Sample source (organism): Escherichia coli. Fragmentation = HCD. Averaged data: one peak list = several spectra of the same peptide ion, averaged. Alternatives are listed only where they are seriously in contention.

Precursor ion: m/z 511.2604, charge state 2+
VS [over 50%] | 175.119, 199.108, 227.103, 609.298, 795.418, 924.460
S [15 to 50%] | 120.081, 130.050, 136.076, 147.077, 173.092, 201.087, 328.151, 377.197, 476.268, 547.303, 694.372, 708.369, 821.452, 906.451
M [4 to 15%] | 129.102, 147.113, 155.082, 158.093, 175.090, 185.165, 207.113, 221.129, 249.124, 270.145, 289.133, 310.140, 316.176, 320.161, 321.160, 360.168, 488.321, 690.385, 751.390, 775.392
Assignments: {"imm F": 120.081, "y1-NH3+": 158.093, "y1+": 175.119, "a2+": 199.108, "int. TF-CO": 221.129, "b2+": 227.103, "int. TF": 249.124, "y2-NH3+": 289.133, "b3-H2O+": 310.140, "int. TFA": 320.161, "int. TFA iso1": 321.160, "b3+": 328.151, "y3-NH3+": 360.168, "y3+": 377.197, "y4+": 476.268, "y5+": 547.303, "y6+": 694.372, "y7+": 795.418, "y8-H2O+": 906.451, "y8+": 924.460}
Rank 1: PETFAVAMR
Estimated probability: 99%
Elemental formula: C45H72N12O13S
Explained intensity: 60%